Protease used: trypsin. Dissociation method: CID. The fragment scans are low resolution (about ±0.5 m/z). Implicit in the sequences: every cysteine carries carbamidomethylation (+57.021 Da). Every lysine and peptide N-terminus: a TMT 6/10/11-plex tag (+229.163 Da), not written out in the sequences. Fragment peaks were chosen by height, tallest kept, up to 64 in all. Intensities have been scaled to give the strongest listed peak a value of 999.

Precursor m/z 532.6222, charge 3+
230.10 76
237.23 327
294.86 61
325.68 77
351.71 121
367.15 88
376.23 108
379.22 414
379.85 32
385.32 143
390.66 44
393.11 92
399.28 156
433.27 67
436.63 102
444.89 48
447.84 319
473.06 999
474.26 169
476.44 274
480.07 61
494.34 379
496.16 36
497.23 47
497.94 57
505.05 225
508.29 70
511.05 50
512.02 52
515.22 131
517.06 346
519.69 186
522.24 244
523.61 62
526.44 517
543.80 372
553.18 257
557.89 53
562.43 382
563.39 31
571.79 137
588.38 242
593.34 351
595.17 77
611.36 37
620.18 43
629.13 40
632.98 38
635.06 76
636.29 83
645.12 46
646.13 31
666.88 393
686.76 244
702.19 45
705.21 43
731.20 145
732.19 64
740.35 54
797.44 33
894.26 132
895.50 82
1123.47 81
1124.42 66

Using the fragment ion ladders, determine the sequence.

In neutral form, the 3+ precursor at m/z 532.6222 has a mass of 1594.845 Da.

y series, read from the C-terminus, starting from water plus a proton (19.018):
y1 376.23: +357.21 = K(+229.16)
y2 473.06: +96.83 = P
y3 588.38: +115.32 = D
y4 645.12: +56.74 = G
y5 702.19: +57.07 = G
Beyond the last y ion, up to the whole peptide (MH+): 893.66 = a gap, left open

b ladder, starting at 1.007 for a proton, read from the N-terminus:
b? 731.20: +730.19 = a gap, left open
b? 894.26: +163.06 = Y
b? 1123.47: +229.21 = possibly D + N, or Q + T (order not shown)
From the final b ion to the full peptide (MH+, water subtracted): 454.37 = possibly K(+229.16) + P (order not shown)

Partial sequence: (730.19 Da)YGGDPK.

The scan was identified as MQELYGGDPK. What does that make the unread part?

The gap of 730.19 is (tmt)-MQEL, calculated 730.389.
The peptide's calculated mass is 1594.843 Da.

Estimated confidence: high
Fragment matches:
y1	376.23
y2	473.06
y2++	237.23
y3	588.38
y4	645.12
y5	702.19
y5++	351.71
y6++	433.27
b4	731.20
b5	894.26
b5++	447.84
b6++	476.44
b7++	505.05
b8	1123.47
b8++	562.43
b8-H2O++	553.18
prec-H2O+++	526.44
y2 M+1	474.26
b4 M+1	732.19
b8 M+1	1124.42